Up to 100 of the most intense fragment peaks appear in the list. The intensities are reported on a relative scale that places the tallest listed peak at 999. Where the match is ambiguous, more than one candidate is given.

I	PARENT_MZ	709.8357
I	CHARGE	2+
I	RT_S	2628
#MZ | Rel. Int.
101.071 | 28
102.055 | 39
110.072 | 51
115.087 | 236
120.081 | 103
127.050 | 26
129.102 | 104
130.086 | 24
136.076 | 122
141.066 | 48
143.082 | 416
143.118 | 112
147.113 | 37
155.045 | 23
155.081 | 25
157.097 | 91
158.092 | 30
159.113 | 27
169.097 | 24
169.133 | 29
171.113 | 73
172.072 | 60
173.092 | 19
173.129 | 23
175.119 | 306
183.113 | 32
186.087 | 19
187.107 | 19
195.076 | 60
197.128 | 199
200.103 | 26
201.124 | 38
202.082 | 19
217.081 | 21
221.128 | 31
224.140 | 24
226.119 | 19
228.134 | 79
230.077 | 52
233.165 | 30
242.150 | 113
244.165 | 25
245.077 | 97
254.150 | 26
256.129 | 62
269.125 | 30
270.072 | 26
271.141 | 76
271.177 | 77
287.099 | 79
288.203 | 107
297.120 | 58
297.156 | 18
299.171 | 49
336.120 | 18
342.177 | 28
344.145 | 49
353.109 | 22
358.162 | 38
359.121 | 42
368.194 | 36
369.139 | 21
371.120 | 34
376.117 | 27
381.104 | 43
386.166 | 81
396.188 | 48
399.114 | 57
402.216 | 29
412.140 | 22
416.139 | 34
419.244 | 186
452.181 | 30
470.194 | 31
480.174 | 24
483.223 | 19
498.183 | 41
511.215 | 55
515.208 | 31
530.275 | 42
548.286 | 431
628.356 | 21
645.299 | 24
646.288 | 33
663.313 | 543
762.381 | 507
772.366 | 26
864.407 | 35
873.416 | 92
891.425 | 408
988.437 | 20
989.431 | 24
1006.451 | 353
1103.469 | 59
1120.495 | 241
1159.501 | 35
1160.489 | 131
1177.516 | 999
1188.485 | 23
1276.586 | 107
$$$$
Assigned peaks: 102.06: imm E; 115.09: a(2); 129.10: internal VG-CO; 143.08: b(2); 143.12: internal AV-CO; 157.10: internal VG; 158.09: y(1)-NH3; 171.11: internal AV; 172.07: internal GN; 175.12: y(1); 202.08: internal ND-CO; 217.08: internal DE-CO; 224.14: b(3)-H2O; 228.13: internal AVG; 230.08: internal ND; 242.15: b(3); 245.08: internal DE; 271.14: internal VGN; 271.18: y(2)-NH3; 287.10: internal GND; 288.20: y(2); 299.17: b(4); 342.18: internal AVGN; 344.15: internal DEV; 359.12: internal NDE; 376.12: internal DEM; 386.17: internal VGND; 396.19: b(5)-NH3; 402.22: y(3)-NH3; 416.14: internal GNDE; 419.24: y(3); 511.22: b(6)-NH3; 530.28: y(4)-H2O; 548.29: y(4); 645.30: y(5)-H2O; 646.29: y(5)-NH3; 663.31: y(5); 762.38: y(6); 873.42: y(7)-H2O; 891.43: y(7); 988.44: y(8)-H2O; 989.43: y(8)-NH3; 1006.45: y(8); 1103.47: y(9)-NH3; 1120.50: y(9); 1159.50: y(10)-H2O; 1160.49: y(10)-NH3; 1177.52: y(10); 1276.59: y(11)
ID: AAVGNDEVDEMLR (confidence 0.99)
Modified residues: none
Molecular formula: C57H95N17O23S
Theoretical neutral mass: 1417.6507 Da
Intensity explained: 78%
Order not fixed by the main ion series: none

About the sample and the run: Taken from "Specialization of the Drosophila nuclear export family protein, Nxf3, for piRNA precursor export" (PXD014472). The sample was obtained from Drosophila melanogaster. The sample: strain: w1118; material: ovary; genotype: wild type (control); time: 3-5 days old; treatment: Nxf3 immunoprecipitation; extract: anti-Nxf3 immunoprecipitate, on-bead trypsin digest. Proteins were cut into peptides with trypsin. Peptides were fragmented with HCD and the spectra were recorded on Q Exactive HF.